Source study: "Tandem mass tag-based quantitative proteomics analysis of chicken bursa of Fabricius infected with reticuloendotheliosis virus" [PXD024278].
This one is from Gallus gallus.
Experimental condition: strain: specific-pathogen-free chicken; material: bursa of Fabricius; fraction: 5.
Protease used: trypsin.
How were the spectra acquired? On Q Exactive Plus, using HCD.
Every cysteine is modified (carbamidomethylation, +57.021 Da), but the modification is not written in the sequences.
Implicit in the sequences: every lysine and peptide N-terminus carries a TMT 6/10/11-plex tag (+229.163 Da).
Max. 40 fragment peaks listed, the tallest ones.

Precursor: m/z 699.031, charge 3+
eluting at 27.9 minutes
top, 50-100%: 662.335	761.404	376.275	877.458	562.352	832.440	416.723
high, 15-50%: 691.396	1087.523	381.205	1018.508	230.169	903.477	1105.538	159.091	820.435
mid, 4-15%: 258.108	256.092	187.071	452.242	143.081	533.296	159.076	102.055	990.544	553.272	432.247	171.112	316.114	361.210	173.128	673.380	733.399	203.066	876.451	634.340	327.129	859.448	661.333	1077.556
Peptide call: MATEVAADSLGEEWK - 99%
Modifications: only the fixed ones | Theoretical neutral mass: 2094.0709 Da | Share of listed intensity explained: 84% | Backbone bonds with an ion: 14 of 14 | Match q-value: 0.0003 | Measured neutral mass: 2094.071 Da | Order taken from the database: none
Assigned peaks: 662.335: b_4, 761.404: b_5, 376.275: y_1, 877.458: y_5, 562.352: y_2, 832.440: b_6, 691.396: y_3, 1087.523: b_9-H2O, 1018.508: b_8, 230.169: tag ion, 903.477: b_7, 1105.538: b_9, 159.091: immonium W, 820.435: y_4, 258.108: internal AAD, 187.071: internal AD, 143.081: internal AA, 533.296: b_3, 159.076: internal AD-CO, 102.055: immonium E, 990.544: y_6, 432.247: b_2, 171.112: internal VA, 316.114: internal GEE, 361.210: b_1, 673.380: y_3-H2O, 203.066: internal DS, 634.340: a_4, 859.448: y_5-H2O